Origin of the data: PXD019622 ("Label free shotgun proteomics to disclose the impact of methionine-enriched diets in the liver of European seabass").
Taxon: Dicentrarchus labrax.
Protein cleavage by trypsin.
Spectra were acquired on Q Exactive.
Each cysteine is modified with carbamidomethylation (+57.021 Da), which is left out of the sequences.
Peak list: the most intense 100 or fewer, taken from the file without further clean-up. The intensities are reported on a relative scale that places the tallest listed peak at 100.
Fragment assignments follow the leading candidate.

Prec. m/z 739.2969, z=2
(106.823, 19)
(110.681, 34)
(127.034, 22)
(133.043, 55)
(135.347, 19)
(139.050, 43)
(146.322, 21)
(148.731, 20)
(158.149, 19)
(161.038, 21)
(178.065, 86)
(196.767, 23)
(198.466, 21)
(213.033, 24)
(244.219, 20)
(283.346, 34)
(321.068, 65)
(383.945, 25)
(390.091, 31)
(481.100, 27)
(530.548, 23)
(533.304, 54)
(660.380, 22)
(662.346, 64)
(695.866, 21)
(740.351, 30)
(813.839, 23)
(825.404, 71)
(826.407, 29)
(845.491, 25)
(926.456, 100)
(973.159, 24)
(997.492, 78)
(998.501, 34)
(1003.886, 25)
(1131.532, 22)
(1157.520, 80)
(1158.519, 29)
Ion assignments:
m/z 533.304: y5
m/z 662.346: y6
m/z 825.404: y7
m/z 926.456: y8
m/z 997.492: y9
m/z 1157.520: y10
m/z 321.068: b2
m/z 481.100: b3
m/z 133.043: a1
m/z 826.407: y7 isotope
m/z 998.501: y9 isotope
m/z 1158.519: y10 isotope
Sequence: CCCATYESASLR [99%]
Modified residues: only the fixed ones
Molecular formula: C57H92N18O22S3
Mass error: -0.2 ppm
Intensity explained: 50%
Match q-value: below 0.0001
Neutral mass: 1476.579 Da
Order not shown by the fragments: S8-R12